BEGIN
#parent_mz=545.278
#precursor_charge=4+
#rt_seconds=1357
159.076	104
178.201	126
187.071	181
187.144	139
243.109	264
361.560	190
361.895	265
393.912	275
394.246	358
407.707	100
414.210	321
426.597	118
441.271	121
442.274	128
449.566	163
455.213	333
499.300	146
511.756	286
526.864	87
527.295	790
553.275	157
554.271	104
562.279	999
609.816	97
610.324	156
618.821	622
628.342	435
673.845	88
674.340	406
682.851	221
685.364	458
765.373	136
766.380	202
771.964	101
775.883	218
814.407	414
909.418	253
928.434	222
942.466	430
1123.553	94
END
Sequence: DRAAITGEQLTIGSHEQKHS 0.99
Formula: C90H148N30O33 | Theoretical neutral mass: 2177.0825 Da | Matched intensity: 73% | Backbone bonds with an ion: 11 of 19 | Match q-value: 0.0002 | From protein: 6-phosphogluconate dehydrogenase, decarboxylating (LOC112289741, A9U2X9) | Location: 487-506 | Taxon: Physcomitrium patens | Precursor neutral mass: 2177.083 Da
Identified fragments: 159.076 internal TG, 187.071 internal GE, 243.109 y2, 407.707 b8^2+, 414.210 b4, 455.213 y8^2+, 499.300 a5, 511.756 y9^2+, 527.295 b5, 553.275 y10-H2O^2+, 562.279 y10^2+, 609.816 y11-H2O^2+, 618.821 y11^2+, 628.342 b6, 673.845 y12-H2O^2+, 674.340 y12-NH3^2+, 682.851 y12^2+, 685.364 b7, 765.373 y6, 775.883 y14^2+, 814.407 b8, 909.418 y8, 942.466 b9, 1123.553 y10

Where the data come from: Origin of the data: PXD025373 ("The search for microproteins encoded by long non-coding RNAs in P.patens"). The sample is from Physcomitrium patens. Sample details: material: gametophore; extract: endogenous peptides. The peptides were analyzed without enzymatic digestion. These are HCD spectra acquired on Q Exactive HF.